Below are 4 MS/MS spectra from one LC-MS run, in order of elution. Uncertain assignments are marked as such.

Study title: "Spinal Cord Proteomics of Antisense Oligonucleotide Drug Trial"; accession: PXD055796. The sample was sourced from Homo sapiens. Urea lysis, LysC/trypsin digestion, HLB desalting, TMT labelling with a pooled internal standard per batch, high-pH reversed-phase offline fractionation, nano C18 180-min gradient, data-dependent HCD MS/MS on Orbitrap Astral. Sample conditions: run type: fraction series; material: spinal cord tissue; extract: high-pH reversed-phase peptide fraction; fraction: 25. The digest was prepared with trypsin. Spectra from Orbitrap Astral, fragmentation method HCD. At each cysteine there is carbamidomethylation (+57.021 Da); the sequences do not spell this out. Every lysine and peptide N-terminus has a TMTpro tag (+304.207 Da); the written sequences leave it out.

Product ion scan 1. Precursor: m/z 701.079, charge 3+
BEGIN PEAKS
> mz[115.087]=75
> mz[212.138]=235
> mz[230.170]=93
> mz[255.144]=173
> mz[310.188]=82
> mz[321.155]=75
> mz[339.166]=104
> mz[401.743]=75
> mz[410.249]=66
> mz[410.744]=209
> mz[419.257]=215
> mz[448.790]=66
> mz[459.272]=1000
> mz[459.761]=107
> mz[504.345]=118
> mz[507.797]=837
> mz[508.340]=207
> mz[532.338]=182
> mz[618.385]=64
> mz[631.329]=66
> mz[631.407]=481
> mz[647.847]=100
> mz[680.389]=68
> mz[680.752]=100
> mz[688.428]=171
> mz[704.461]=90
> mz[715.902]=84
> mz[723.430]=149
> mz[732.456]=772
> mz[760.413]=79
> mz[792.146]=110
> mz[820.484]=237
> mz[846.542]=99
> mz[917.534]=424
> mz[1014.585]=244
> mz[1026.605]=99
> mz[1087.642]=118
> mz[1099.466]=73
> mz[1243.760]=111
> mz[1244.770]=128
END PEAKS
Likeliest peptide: NIVTPRTPPPSQGK via the M+1 peak - 90%
Stretches of unproven order: P5-T7, S11-Q12, G13-K14
Peaks accounted for: 459.272 is y(6)^2 | 507.797 is y(7)^2 | 732.456 is b(4) | 631.407 is b(3) | 917.534 is y(6) | 1014.585 is y(7) | 820.484 is y(5) | 419.257 is b(1) | 410.744 is y(5)^2 | 508.340 is y(2) | 532.338 is b(2) | 723.430 is y(4) | 504.345 is a(2) | 704.461 is a(4) | 310.188 is y(3)-NH3^2 | 401.743 is y(5)-H2O^2 | 618.385 is y(3)-H2O

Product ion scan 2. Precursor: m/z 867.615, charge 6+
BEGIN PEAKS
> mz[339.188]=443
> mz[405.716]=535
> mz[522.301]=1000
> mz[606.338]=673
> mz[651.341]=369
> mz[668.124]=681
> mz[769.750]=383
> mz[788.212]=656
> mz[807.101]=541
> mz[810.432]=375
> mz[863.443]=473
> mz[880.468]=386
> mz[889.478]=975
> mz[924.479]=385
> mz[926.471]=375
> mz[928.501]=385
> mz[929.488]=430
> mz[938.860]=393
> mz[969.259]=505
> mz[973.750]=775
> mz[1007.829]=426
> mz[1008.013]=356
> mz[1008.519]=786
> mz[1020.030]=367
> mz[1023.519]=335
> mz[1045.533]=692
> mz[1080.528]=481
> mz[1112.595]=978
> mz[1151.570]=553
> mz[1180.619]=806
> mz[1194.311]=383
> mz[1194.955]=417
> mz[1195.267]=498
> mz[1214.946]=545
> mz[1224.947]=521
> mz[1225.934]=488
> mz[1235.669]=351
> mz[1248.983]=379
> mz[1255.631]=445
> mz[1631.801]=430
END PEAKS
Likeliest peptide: unknown

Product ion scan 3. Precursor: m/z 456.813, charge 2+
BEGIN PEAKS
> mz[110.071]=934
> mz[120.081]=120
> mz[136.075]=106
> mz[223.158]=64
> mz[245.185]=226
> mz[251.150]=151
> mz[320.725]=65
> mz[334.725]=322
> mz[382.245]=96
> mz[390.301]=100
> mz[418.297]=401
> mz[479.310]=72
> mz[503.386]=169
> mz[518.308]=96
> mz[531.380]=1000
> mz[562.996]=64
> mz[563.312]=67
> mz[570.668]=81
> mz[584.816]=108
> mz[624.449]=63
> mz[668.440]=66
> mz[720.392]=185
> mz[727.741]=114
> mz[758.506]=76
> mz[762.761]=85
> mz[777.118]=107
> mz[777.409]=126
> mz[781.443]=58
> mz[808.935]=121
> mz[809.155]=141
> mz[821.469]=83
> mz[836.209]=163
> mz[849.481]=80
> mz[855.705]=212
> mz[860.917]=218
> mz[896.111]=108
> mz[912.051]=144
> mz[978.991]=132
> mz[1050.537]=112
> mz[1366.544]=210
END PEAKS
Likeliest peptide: unassigned

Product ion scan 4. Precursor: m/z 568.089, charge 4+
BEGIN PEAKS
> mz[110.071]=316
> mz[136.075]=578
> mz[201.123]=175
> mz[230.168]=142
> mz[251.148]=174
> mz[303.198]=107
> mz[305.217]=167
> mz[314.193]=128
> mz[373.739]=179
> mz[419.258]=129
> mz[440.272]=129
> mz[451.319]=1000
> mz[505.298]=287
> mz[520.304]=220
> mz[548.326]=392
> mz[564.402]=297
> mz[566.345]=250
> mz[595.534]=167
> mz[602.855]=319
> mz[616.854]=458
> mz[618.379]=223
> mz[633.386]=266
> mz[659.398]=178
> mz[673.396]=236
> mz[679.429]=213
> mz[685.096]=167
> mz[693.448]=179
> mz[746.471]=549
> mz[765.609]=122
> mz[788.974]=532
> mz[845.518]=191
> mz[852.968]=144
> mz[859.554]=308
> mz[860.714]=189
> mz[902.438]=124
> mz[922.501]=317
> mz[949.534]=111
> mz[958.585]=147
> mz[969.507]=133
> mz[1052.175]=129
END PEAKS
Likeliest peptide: no peptide assigned